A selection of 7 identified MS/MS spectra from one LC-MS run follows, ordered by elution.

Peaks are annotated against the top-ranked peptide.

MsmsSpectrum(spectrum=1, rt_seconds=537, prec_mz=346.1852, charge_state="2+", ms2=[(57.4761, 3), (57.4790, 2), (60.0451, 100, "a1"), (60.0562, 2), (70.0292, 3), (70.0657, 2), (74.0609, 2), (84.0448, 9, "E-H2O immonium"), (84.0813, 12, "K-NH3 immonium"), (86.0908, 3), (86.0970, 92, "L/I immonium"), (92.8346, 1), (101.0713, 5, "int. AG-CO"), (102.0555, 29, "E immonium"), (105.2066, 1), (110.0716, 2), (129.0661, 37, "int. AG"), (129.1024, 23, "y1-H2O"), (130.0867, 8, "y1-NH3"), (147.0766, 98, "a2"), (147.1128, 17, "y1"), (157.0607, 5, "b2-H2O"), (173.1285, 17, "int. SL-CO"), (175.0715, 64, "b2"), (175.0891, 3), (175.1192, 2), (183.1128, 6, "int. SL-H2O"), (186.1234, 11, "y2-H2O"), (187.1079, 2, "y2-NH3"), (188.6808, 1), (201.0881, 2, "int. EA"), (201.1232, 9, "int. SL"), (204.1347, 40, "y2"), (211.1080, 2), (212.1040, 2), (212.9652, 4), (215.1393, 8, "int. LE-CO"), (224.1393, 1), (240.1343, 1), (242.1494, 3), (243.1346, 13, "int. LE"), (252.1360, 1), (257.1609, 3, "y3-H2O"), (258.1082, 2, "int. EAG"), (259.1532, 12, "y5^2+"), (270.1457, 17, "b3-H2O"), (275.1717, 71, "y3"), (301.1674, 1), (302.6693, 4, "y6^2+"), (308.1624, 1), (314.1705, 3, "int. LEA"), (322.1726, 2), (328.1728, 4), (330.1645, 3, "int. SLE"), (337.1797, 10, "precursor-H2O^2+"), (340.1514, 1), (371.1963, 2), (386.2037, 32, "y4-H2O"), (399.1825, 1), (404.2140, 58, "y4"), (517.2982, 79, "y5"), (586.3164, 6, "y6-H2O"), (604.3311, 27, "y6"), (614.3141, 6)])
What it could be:
- SSLEAGK, secure, 99%
Monoisotopic mass: 690.3548 Da
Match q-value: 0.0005
Order not fixed by the main ion series: none

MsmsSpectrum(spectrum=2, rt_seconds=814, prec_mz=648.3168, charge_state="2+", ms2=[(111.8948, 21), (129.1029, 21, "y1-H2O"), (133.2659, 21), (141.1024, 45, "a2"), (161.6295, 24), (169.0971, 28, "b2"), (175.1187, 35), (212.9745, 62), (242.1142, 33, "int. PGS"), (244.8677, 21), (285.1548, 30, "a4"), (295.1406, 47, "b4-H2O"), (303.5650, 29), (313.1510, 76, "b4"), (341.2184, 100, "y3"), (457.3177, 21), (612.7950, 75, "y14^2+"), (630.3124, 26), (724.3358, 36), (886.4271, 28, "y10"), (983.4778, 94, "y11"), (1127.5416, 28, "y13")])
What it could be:
- APGSPAGEGSGSPPK, probable, 90%
Monoisotopic mass: 1294.6153 Da
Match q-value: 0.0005
Order not fixed by the main ion series: G3-S4, A6-S12, P13-K15

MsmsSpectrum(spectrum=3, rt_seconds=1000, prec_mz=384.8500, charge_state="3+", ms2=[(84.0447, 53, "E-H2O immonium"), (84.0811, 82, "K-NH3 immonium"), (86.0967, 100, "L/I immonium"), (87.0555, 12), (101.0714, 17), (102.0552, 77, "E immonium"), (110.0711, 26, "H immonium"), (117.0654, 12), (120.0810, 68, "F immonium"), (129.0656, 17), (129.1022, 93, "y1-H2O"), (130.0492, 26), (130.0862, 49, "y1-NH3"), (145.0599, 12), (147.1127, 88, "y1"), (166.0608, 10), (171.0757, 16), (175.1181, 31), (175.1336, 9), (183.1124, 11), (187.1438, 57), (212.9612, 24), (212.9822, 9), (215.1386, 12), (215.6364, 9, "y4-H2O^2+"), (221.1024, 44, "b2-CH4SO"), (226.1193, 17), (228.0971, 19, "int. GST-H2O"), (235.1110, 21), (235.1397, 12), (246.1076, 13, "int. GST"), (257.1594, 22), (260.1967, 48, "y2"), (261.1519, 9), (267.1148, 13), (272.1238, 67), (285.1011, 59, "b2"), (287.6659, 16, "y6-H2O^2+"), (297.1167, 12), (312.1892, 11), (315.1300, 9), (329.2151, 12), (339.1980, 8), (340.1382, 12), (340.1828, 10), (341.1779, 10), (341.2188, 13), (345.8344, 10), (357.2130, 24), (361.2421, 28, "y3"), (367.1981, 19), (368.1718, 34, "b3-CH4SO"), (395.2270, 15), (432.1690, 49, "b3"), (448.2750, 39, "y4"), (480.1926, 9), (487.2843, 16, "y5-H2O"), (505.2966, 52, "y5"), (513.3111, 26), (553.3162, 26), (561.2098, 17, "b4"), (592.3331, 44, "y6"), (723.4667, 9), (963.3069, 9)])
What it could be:
- M[Oxidation]HFESGSTLK, secure, 99%
Monoisotopic mass: 1151.5281 Da
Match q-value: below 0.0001
Order not fixed by the main ion series: M1-H2

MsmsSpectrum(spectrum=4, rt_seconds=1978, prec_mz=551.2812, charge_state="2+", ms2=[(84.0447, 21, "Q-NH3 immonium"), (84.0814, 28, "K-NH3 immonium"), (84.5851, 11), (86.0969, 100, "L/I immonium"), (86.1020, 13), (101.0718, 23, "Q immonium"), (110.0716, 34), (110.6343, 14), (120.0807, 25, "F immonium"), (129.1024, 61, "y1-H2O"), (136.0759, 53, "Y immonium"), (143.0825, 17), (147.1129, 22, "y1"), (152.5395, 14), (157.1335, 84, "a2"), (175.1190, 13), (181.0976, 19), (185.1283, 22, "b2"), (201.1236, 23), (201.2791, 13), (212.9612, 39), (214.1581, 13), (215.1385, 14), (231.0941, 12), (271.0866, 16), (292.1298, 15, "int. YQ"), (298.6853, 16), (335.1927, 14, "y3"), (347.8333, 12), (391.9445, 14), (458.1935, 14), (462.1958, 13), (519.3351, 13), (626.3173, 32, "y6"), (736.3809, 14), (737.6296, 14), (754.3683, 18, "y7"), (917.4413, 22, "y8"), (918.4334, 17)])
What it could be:
- AIYQGSFSTK, secure, 99%
Monoisotopic mass: 1100.5502 Da
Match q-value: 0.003
Order not fixed by the main ion series: A1-I2, G5-F7, S8-T9

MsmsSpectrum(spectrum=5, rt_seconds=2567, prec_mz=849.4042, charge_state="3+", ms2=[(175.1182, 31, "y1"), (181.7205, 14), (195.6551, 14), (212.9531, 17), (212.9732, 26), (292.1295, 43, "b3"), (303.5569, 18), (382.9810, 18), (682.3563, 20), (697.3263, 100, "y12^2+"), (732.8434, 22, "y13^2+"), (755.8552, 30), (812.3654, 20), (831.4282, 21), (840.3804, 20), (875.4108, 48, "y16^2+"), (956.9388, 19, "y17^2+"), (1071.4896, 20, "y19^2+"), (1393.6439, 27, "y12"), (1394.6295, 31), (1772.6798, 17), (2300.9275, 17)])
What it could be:
- AGYLTQYGVEAPPHTQESQAQDR, probable, 90%
Monoisotopic mass: 2545.1833 Da
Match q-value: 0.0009
Order not fixed by the main ion series: A1-Y3, T5-Q6, G8-E10, P12-D22

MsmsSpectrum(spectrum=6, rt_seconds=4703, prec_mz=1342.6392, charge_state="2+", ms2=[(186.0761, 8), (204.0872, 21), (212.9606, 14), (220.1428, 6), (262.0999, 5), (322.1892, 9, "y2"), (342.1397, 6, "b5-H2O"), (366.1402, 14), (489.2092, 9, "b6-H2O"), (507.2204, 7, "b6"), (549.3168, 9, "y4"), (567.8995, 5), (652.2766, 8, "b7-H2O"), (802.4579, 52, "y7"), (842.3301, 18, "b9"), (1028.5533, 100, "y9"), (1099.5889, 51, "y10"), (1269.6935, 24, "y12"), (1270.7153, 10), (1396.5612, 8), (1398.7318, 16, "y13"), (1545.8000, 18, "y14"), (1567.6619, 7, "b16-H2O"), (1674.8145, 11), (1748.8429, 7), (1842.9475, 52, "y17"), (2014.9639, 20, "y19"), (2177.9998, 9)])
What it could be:
- AGGSSFYGDPAEFEGLAPEPGVQVFR, probable, 90%
Monoisotopic mass: 2683.2554 Da
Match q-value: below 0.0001
Order not fixed by the main ion series: A1-F6, G8-D9, P10-E12, G15-L16, P18-E19, P20-V22, Q23-V24, F25-R26

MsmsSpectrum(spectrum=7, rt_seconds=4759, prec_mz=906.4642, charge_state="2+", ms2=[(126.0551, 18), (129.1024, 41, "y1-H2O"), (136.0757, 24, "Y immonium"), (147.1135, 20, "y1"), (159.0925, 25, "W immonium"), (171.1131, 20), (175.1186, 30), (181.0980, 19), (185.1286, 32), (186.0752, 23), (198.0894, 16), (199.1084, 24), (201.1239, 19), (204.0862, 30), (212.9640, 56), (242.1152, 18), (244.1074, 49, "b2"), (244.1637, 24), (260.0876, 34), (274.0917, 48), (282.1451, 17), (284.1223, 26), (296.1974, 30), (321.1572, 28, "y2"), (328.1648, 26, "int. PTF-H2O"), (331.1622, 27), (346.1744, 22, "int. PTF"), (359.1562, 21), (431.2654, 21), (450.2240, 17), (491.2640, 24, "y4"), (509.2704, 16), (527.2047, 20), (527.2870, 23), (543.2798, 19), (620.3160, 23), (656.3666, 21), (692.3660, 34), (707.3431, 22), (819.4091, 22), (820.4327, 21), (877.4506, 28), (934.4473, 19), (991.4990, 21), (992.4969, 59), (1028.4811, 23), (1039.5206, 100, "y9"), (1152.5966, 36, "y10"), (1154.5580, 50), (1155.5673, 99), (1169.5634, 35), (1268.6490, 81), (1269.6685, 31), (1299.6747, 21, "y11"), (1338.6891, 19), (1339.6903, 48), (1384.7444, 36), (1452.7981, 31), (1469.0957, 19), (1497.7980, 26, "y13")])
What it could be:
- GWAPTFIGYSLQGLC[Propionamide]K, secure, 99%
Monoisotopic mass: 1810.9076 Da
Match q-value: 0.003
Order not fixed by the main ion series: G1-W2, P4-T5, G8-Q12, G13-L14
Probable second peptide in the scan: SDGVLALYNGLSASLC[Propionamide]R, charge 2, m/z 905.46; its peaks: y1 175.1186, b3 260.0876, b4 359.1562, b6 543.2798, y5 620.3160, y7 820.4327, y8 877.4506, y9 991.4990, y10 1154.5580, y12 1338.6891

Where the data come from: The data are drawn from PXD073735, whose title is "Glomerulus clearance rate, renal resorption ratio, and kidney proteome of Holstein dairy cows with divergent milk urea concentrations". The analysed material came from Bos taurus. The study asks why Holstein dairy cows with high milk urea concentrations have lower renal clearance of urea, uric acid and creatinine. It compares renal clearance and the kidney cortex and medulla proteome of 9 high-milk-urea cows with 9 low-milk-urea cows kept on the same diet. Proteins were proteolysed with trypsin. Acquired on Q Exactive HF.